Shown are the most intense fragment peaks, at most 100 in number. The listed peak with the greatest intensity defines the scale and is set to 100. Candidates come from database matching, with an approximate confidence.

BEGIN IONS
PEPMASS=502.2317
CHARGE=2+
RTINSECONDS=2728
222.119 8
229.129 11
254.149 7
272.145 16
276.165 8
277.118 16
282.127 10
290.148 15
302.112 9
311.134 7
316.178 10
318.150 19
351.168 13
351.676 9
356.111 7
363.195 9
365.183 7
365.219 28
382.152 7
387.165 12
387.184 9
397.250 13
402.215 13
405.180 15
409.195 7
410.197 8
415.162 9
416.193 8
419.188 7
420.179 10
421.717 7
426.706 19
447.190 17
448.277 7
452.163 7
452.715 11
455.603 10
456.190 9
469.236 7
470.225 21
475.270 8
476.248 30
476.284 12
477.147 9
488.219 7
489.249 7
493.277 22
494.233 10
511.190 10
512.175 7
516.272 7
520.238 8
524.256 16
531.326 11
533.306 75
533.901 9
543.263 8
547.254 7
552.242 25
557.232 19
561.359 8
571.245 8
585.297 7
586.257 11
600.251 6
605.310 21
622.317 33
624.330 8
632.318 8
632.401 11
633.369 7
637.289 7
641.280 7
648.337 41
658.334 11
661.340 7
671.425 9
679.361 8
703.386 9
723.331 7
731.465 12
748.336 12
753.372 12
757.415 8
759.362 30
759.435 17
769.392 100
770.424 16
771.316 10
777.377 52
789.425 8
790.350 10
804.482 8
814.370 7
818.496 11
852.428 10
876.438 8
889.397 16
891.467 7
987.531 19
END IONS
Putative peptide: SM(+15.99)FEQFAK
Match confidence: 0.98
Modifications: oxidation on M2
Chemical formula: C45H66N10O14S
Error: +0.8 ppm
Cleavages seen: 4 of 7
Source protein: Phospholipid scramblase family protein C343.06c (SPAC343.06c, Q9UT84)
Protein positions: 199-206
Precursor neutral mass: 1002.449 Da
Order not fixed by the main ion series: S1-M2, F6-K8
Fragment ions: y3 = 365.219, b4-CH4SO = 447.190, y4-H2O = 475.270, y4-NH3 = 476.248, y4 = 493.277, b4 = 511.190, y5 = 622.317, y6 = 769.392, y7-CH4SO = 852.428

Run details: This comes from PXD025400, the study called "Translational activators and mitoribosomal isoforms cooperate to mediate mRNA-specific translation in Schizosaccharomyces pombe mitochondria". The material is from Schizosaccharomyces pombe 927. Experimental condition: material: mitochondria; extract: anti-cMyc immunoprecipitate. Digestion protease: trypsin. Spectra were acquired on timsTOF Pro.